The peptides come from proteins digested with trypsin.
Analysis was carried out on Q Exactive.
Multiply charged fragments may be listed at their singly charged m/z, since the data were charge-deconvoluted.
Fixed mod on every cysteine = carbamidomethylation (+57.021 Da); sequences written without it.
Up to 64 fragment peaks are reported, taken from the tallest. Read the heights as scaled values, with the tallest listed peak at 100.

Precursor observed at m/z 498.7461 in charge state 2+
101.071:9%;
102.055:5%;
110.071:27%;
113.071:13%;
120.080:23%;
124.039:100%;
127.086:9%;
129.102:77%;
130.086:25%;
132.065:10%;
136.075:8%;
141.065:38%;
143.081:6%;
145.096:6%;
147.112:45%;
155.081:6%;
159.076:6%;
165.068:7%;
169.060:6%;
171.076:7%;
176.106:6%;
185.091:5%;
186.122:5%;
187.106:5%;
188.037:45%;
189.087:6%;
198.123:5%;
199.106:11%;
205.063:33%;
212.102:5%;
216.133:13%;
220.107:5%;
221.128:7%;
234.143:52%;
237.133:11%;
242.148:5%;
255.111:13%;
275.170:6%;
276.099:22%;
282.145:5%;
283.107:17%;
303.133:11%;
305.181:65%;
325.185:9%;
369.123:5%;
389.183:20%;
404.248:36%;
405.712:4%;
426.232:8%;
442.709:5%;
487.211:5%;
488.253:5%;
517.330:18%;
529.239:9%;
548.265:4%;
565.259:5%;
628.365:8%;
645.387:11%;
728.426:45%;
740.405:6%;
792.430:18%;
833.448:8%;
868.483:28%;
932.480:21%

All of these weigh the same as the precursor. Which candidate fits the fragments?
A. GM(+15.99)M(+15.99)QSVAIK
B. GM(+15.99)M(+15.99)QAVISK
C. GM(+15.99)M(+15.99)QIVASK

Answer: C

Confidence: almost certain
Interpreted peaks: 147.112 (y1); 234.143 (y2); 305.181 (y3); 404.248 (y4); 517.330 (y5); 645.387 (y6); 792.430 (y7); 205.063 (b2); 129.102 (y1-H2O); 130.086 (y1-NH3); 216.133 (y2-H2O); 628.365 (y6-NH3); 728.426 (y7-CH4SO); 141.065 (b2-CH4SO); 529.239 (b5-CH4SO); 389.183 (internal M(+15.99)QI); 488.253 (internal M(+15.99)QIV); 101.071 (immonium Q)